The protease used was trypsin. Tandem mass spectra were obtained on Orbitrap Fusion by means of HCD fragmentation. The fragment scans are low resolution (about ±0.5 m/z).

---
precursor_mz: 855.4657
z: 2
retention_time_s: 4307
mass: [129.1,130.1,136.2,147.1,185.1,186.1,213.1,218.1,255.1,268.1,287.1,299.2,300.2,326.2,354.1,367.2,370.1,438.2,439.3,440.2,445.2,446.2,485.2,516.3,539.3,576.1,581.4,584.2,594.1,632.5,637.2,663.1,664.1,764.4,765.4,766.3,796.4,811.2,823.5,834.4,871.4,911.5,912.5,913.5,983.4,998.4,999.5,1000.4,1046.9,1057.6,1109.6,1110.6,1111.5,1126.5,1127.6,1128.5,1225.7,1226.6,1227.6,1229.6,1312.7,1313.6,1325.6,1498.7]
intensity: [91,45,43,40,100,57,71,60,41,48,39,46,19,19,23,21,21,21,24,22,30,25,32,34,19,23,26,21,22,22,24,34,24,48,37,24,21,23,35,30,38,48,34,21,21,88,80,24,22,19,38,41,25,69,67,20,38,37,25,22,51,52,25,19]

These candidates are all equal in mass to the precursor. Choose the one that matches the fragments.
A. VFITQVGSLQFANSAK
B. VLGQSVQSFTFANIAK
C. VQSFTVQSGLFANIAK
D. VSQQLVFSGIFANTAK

Select B (VLGQSVQSFTFANIAK).

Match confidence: very high
Peak identities: 147.1 y1; 218.1 y2; 445.2 y4; 516.3 y5; 764.4 y7; 911.5 y8; 998.4 y9; 1126.5 y10; 1225.7 y11; 1312.7 y12; 213.1 b2; 485.2 b5; 584.2 b6; 129.1 y1-H2O; 185.1 a2; 912.5 y8 isotope; 1226.6 y11 isotope; 1313.6 y12 isotope